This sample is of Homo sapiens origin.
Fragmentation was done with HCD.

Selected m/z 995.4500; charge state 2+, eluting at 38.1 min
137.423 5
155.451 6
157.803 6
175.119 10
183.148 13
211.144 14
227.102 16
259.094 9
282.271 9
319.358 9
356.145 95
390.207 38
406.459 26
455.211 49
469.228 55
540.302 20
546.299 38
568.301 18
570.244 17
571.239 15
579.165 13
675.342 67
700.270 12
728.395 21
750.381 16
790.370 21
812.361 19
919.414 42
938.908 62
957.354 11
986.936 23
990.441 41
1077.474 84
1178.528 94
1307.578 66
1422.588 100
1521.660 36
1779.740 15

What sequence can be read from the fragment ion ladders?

For the precursor at m/z 995.4500 in charge state 2+, the neutral mass is 1988.885 Da.

With water plus a proton (19.018) as the starting point, the y ladder from the C-terminus reads:
y1 175.119: +156.101 = R
y3 390.207: +215.088 = a gap that could be N + T, or Q + S
y? 546.299: +156.092 = a gap that could be R, or G + V
y? 675.342: +129.043 = E
y? 790.370: +115.028 = D
y? 919.414: +129.044 = E
y? 990.441: +71.027 = A
y? 1077.474: +87.033 = S
y? 1178.528: +101.054 = T
y? 1307.578: +129.050 = E
y? 1422.588: +115.010 = D
y? 1521.660: +99.072 = V
y? 1779.740: +258.080 = tentatively E + E
From the final y ion to the full peptide (MH+): 210.15 = a gap that could be L/I + P

b ions in order from the N-terminus, measured from a proton (1.007):
b2 211.144: +210.137 = a gap that could be L/I + P
b4 469.228: +258.084 = tentatively E + E
b5 568.301: +99.073 = V
b7 812.361: +244.060 = a gap that could be D + E

So far the sequence reads <210.137><258.084>VDETSAEDE<156.092><215.088>R, with masses in place of the unread parts.

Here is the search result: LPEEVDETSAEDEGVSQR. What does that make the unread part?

Gap 210.137 -> LP (210.137)
Gap 258.084 -> EE (258.085)
Gap 156.092 -> GV (156.090)
Gap 215.088 -> SQ (215.091)
Its calculated mass is 1988.881 Da, and the precursor gives 1988.885.

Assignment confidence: 0.99
Identified fragments: y13 at 1422.59; int PEE at 356.15; y11 at 1178.53; y10 at 1077.47; y6 at 675.34; y12 at 1307.58; y17++ at 938.91; b4 at 469.23; int PEEV at 455.21; y8 at 919.41; y9 at 990.44; y5 at 546.30; y3 at 390.21; y14 at 1521.66; p-NH3++ at 986.94; y7 at 790.37; a5 at 540.30; b7 at 812.36; b5 at 568.30; int PEEVD at 570.24; int PE at 227.10; y16 at 1779.74; b2 at 211.14; a2 at 183.15; y1 at 175.12; int EE at 259.09